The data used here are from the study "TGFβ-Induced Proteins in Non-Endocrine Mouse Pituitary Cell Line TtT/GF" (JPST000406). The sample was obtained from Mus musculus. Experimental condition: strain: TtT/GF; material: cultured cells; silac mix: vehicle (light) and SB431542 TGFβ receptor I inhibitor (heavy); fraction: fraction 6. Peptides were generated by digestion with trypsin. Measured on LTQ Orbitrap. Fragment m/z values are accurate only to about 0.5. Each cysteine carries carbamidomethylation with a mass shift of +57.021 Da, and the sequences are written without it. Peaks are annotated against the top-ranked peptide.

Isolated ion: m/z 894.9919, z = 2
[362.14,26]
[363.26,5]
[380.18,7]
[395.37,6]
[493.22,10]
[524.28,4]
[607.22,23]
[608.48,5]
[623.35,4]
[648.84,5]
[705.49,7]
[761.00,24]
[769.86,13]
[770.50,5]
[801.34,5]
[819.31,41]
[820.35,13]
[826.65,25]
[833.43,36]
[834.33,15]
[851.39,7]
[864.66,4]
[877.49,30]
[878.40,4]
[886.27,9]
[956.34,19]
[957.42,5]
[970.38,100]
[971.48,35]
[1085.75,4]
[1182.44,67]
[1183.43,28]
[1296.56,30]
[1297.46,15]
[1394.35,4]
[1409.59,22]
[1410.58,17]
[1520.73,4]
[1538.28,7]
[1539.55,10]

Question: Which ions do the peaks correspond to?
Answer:
524.28,y4
623.35,y5 +V
833.43,y7 +PI
970.38,y8 +H
1182.44,y10 +PD
1296.56,y11 +N
648.84,y11++
1409.59,y12 +I
705.49,y12++
769.86,y13++ +E
826.65,y14++ +L
380.18,b3 +HLE
493.22,b4 +I
607.22,b5 +N
819.31,b7 +PD
956.34,b8 +H
1520.73,y13-H2O
761.00,y13-H2O++
362.14,b3-H2O
801.34,b7-H2O
363.26,b3-H2O 13C
820.35,b7 13C
834.33,y7 13C
957.42,b8 13C
971.48,y8 13C
1183.43,y10 13C
1297.46,y11 13C
1410.58,y12 13C

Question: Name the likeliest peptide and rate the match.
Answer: HLEINPDHPIVETLR(+6.02) (99%)

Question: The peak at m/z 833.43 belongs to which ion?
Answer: The m/z 833.43 peak is y7, meaning the last 7 residues (PIVETLR), charge 1+.

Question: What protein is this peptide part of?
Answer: Heat shock protein HSP 90-beta (Hsp90ab1, P11499), residues 625 to 639.